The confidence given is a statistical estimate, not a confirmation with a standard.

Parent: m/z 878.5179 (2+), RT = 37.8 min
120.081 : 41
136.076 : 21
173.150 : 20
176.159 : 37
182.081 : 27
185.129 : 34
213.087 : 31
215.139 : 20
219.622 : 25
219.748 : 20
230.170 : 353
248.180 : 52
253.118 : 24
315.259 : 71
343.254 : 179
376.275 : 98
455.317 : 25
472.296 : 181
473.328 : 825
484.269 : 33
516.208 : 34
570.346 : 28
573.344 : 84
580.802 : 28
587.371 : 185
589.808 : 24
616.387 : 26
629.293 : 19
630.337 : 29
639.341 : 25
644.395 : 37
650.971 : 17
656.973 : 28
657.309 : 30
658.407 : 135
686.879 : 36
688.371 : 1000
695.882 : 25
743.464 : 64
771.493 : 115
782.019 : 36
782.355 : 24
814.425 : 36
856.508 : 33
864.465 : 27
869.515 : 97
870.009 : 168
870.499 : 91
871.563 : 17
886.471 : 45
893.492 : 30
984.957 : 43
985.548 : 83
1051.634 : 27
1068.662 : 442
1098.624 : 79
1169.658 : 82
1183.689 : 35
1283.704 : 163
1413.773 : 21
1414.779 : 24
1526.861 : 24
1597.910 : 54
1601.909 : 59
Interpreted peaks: y1 at 376.275, y2 at 473.328, y3 at 587.371, y4 at 658.407, y5 at 771.493, y8 at 1068.662, y9 at 1183.689, y11 at 1413.773, b1 at 343.254, b2 at 472.296, b3 at 573.344, b4 at 688.371, b6 at 886.471, b7 at 985.548, b8 at 1098.624, b9 at 1169.658, b10 at 1283.704, y2-H2O at 455.317, y3-NH3 at 570.346, y8-NH3 at 1051.634, a1 at 315.259, prec-H2O++ at 869.515, prec-NH3++ at 870.009, int(LA) at 185.129, int(DP) at 213.087, intact tag at 230.170, y11 M+1 at 1414.779
Leading candidate: (+229.16)-LETDPTVLANPK(+229.16) (confidence 99%)
Modifications: a TMT 6/10/11-plex tag on the N-terminus and a TMT 6/10/11-plex tag on K12
Formula: C73[13C]8H136N16[15N]2O24
Error: +1.6 ppm
Share of listed intensity explained: 79%
Neutral mass: 1755.021 Da
Residues whose order the peaks leave open: P5-T6

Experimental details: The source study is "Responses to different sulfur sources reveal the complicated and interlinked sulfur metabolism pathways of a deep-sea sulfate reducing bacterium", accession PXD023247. Organism(s): Oceanidesulfovibrio marinus. Recorded for this sample: run type: fraction series; strain: CS1; material: cells. The proteins were cleaved with trypsin. Recorded with HCD fragmentation (instrument: Q Exactive Plus).